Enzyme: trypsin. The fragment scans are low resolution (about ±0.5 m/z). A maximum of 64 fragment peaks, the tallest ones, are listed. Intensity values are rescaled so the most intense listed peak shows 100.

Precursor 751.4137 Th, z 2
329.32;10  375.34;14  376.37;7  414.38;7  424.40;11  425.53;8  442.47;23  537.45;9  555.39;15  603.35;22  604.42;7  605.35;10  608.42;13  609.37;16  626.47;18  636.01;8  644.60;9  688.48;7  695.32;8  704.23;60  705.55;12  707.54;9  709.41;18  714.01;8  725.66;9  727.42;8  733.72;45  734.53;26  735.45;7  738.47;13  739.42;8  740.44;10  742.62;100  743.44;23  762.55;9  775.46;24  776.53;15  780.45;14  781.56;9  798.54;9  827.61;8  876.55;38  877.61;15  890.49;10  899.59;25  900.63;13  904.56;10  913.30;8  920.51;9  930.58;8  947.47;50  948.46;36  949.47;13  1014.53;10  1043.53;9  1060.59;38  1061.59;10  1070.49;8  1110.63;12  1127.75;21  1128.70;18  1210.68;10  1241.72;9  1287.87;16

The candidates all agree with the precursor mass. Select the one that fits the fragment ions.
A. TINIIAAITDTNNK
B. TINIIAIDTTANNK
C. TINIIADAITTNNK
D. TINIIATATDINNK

Option: D; peptide: TINIIATATDINNK. The matched b and y ions number 12 for A, 13 for B, 12 for C and 19 for D.

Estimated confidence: very strong
Fragment annotation:
- 375.34: y3
- 603.35: y5
- 704.23: y6
- 775.46: y7
- 876.55: y8
- 947.47: y9
- 1060.59: y10
- 1287.87: y12
- 644.60: y12++
- 329.32: b3
- 442.47: b4
- 555.39: b5
- 626.47: b6
- 727.42: b7
- 798.54: b8
- 899.59: b9
- 1014.53: b10
- 1127.75: b11
- 1241.72: b12
- 930.58: y9-NH3
- 424.40: b4-H2O
- 537.45: b5-H2O
- 608.42: b6-H2O
- 609.37: b6-NH3
- 709.41: b7-H2O
- 780.45: b8-H2O
- 1110.63: b11-NH3
- 414.38: a4
- 742.62: precursor-H2O++
- 604.42: y5 isotope
- 776.53: y7 isotope
- 781.56: b8-H2O isotope
- 877.61: y8 isotope
- 900.63: b9 isotope
- 948.46: y9 isotope
- 1061.59: y10 isotope
- 1128.70: b11 isotope